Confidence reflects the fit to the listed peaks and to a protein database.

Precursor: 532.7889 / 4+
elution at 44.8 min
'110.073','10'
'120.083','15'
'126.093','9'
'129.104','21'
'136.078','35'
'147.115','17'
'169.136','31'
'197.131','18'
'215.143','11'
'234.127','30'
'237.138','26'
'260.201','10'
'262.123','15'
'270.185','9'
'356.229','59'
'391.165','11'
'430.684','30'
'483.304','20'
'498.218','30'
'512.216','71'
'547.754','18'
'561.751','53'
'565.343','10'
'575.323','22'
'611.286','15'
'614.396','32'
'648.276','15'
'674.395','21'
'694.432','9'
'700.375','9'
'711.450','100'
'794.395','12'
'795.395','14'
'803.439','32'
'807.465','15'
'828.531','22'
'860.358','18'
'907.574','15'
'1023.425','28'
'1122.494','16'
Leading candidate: GMHGHGAPDYVVPVPPGTIVK
Match probability: 90%
Modifications: none | Elemental formula: C97H150N26O26S | Calculated mass: 2127.0935 Da | Cleavages seen: 8 of 20 | Neutral mass: 2127.126 Da | Order taken from the database: G1-A7, P8-D9, P13-V14, P16-V20
Interpreted peaks: immonium H at 110.073, y1-H2O at 129.104, immonium Y at 136.078, y1 at 147.115, int. VP-CO at 169.136, int. VP at 197.131, int. TI at 215.143, y7²⁺ at 356.229, b9²⁺ at 430.684, b10²⁺ at 512.216, b11²⁺ at 561.751, int. PPGTIV at 565.343, b12²⁺ at 611.286, y6 at 614.396, b7 at 648.276, y7 at 711.450, b9 at 860.358, y9 at 907.574, b10 at 1023.425, b11 at 1122.494

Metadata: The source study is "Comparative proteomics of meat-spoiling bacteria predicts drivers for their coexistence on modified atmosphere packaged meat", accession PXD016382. Sample conditions: material: bacterial cells; medium: meat simulation medium; time: exponential growth phase. Digested with trypsin. Note that the data were acquired on Q Exactive HF-X with HCD fragmentation.